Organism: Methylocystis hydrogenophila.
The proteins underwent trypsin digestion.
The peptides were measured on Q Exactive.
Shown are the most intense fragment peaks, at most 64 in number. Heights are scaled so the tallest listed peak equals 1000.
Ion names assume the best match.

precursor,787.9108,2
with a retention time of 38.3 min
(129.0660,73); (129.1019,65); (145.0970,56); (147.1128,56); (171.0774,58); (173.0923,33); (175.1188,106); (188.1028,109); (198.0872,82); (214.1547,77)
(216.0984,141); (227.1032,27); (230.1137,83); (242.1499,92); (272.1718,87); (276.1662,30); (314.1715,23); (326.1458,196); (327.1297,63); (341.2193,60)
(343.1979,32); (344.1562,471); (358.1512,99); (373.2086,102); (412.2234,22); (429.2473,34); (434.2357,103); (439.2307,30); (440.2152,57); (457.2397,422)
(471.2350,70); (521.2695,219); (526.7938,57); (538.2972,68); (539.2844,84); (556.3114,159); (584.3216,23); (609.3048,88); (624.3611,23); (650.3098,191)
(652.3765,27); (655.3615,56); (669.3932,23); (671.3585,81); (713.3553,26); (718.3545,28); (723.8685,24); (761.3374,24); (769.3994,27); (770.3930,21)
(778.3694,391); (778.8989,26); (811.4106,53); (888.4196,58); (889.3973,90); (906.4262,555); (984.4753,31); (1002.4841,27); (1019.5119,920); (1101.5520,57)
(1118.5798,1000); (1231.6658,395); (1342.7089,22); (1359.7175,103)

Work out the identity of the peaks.
175.12 -> y_1 +R | 276.17 -> y_2 +T | 434.24 -> y_4 +GT | 521.27 -> y_5 +S | 650.31 -> y_6 +E | 778.37 -> y_7 +Q | 906.43 -> y_8 +Q | 1019.51 -> y_9 +L | 1118.58 -> y_10 +V | 1231.67 -> y_11 +I | 1359.72 -> y_12 +Q | 216.10 -> b_2 +NT | 344.16 -> b_3 +Q | 457.24 -> b_4 +I | 556.31 -> b_5 +V | 669.39 -> b_6 +L | 761.34 -> y_7-NH3 | 888.42 -> y_8-H2O | 889.40 -> y_8-NH3 | 1002.48 -> y_9-NH3 | 1101.55 -> y_10-NH3 | 671.36 -> y_12-H2O²⁺ | 198.09 -> b_2-H2O | 326.15 -> b_3-H2O | 327.13 -> b_3-NH3 | 439.23 -> b_4-H2O | 440.22 -> b_4-NH3 | 538.30 -> b_5-H2O | 539.28 -> b_5-NH3 | 188.10 -> a_2 | 429.25 -> a_4 | 778.90 -> precursor-H2O²⁺ | 214.15 -> int. QI-CO | 230.11 -> int. TQ | 242.15 -> int. QI | 341.22 -> int. QIV | 343.20 -> int. TQI

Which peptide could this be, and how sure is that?
NTQIVLQQESGTTR, 0.99